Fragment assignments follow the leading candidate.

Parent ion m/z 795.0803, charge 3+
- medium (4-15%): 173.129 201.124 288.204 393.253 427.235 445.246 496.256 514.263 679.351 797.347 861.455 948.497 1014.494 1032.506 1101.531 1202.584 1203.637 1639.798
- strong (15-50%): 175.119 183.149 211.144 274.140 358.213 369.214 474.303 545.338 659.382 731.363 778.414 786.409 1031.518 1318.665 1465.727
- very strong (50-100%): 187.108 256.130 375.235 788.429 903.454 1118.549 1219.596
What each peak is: y1 +R = 175.12 | y2 +L = 288.20 | y3 +S = 375.24 | y4 +V = 474.30 | y5 +A = 545.34 | y6 +N = 659.38 | y7 +E = 788.43 | y8 +D = 903.45 | y9 +Q = 1031.52 | y10 +S = 1118.55 | y11 +T = 1219.60 | y12 +V = 1318.67 | y13 +F = 1465.73 | y15 +SS = 1639.80 | b2 +SV = 187.11 | b3 +S = 274.14 | y3-NH3 = 358.21 | y9-NH3 = 1014.49 | y10-NH3 = 1101.53 | b3-H2O = 256.13 | b4-H2O = 369.21 | int. SL-CO = 173.13 | int. LP-CO = 183.15 | int. SL = 201.12 | int. LP = 211.14 | int. PIFS = 445.25 | int. PIFSSF = 679.35
Proposed peptide: SVSLPIFSSFVTSQDENAVSLR
Probability: 0.99
Mods: none; Chemical formula: C105H167N27O36; Monoisotopic mass: 2382.2067 Da; Intensity explained: 87%; Bond coverage: 16 of 21; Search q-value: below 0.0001; Species: Mus musculus; Order not shown by the fragments: S1-V2, L4-F7

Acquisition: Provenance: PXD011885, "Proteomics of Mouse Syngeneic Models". organism=Mus musculus. The sample: strain: RENCA; tumor type: renal cancer; extract: membrane-enriched fraction. The enzyme used for digestion was trypsin. Fragmentation by HCD; spectra measured on Q Exactive.